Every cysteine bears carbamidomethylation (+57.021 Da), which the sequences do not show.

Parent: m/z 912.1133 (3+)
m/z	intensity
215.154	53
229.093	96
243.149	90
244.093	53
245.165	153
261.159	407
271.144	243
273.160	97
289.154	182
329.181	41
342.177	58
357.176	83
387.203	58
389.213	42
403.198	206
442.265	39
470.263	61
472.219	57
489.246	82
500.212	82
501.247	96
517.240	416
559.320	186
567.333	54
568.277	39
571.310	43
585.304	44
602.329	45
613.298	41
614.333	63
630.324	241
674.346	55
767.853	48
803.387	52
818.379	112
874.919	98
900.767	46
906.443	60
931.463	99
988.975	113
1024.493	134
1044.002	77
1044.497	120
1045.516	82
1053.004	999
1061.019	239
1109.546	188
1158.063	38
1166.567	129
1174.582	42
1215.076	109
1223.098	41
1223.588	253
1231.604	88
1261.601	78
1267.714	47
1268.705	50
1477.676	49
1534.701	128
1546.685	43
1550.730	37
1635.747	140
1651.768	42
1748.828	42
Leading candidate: (ac)-VFNNIGADLLTGSESENKEDGLQNK
Match confidence: very high, 99%
PTMs: acetylation on the N-terminus | Formula: C115H184N32O45 | Protein match: SCY1-like protein 2 (SCYL2, Q6P3W7) | Species: Homo sapiens | Measured neutral mass: 2733.318 Da | Stretches of unproven order: V1-F2, S13-E14, S15-K18, G21-L22, N24-K25
Fragment annotation:
215.154	53	?
229.093	96	internal-NN
243.149	90	?
244.093	53	internal-EN
245.165	153	?
261.159	407	y2
271.144	243	b2-H2O
273.160	97	?
289.154	182	b2
329.181	41	?
342.177	58	internal-NNI
357.176	83	internal-IGAD
387.203	58	?
389.213	42	y3
403.198	206	b3
442.265	39	?
470.263	61	?
472.219	57	?
489.246	82	a4
500.212	82	b4-NH3
501.247	96	?
517.240	416	b4
559.320	186	y5
567.333	54	?
568.277	39	?
571.310	43	?
585.304	44	?
602.329	45	a5
613.298	41	b5-NH3
614.333	63	?
630.324	241	b5
674.346	55	y6
767.853	48	y14²⁺
803.387	52	y7
818.379	112	y15²⁺
874.919	98	y16²⁺
900.767	46	?
906.443	60	precursor-NH3³⁺
931.463	99	y17²⁺
988.975	113	y18²⁺
1024.493	134	y19²⁺
1044.002	77	y20-H2O²⁺
1044.497	120	y20-NH3²⁺
1045.516	82	?
1053.004	999	y20²⁺
1061.019	239	?
1109.546	188	y21²⁺
1158.063	38	y22-NH3²⁺
1166.567	129	y22²⁺
1174.582	42	?
1215.076	109	y23-NH3²⁺
1223.098	41	?
1223.588	253	y23²⁺
1231.604	88	?
1261.601	78	y11
1267.714	47	?
1268.705	50	?
1477.676	49	y13
1534.701	128	y14
1546.685	43	?
1550.730	37	?
1635.747	140	y15
1651.768	42	?
1748.828	42	y16

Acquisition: Species sampled: Homo sapiens. Sample conditions: strain: A549; material: cells; treatment: TNF-alpha; extract: FLAG-TNF receptor complex pull-down, in-gel digestion; method: SILAC labelling; fraction: 3. Digestion: trypsin. Fragmentation = HCD.